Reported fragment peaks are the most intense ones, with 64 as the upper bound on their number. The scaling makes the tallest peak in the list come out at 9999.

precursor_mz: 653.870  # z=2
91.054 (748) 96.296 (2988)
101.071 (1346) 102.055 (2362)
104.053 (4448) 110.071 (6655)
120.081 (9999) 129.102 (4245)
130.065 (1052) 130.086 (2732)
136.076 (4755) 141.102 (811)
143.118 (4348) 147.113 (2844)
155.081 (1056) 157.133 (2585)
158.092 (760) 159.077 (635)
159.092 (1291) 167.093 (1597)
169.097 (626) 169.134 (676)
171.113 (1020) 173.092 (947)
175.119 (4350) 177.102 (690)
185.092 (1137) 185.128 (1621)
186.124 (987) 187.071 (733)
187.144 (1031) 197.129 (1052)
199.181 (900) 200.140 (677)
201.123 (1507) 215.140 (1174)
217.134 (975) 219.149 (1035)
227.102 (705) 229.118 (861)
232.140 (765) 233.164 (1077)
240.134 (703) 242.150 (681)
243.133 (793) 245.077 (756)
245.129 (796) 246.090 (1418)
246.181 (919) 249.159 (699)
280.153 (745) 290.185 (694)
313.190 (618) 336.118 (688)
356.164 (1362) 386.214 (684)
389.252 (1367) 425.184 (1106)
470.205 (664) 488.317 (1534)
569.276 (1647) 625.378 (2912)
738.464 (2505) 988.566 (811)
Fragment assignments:
m/z 175.12: y1 +R
m/z 389.25: y3 +IT
m/z 488.32: y4 +V
m/z 625.38: y5 +H
m/z 313.19: y5++
m/z 738.46: y6 +L
m/z 356.16: b3 +(pyro)-QLM
m/z 470.21: b4 +N
m/z 569.28: b5 +V
m/z 158.09: y1-NH3
m/z 197.13: a2
m/z 101.07: Imm-Q
m/z 104.05: Imm-M
m/z 110.07: Imm-H
Putative peptide: (pyro)-QLMNVLHVITR
Certainty: 99%
Molecular formula: C58H99N17O15S
Matched intensity: 29%
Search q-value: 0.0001
Source protein: Glycogen phosphorylase (glgP, P0AC86)
Neutral mass: 1305.725 Da

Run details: The sample analysed here came from Escherichia coli. The protease here was trypsin. Measured on Q Exactive (HCD).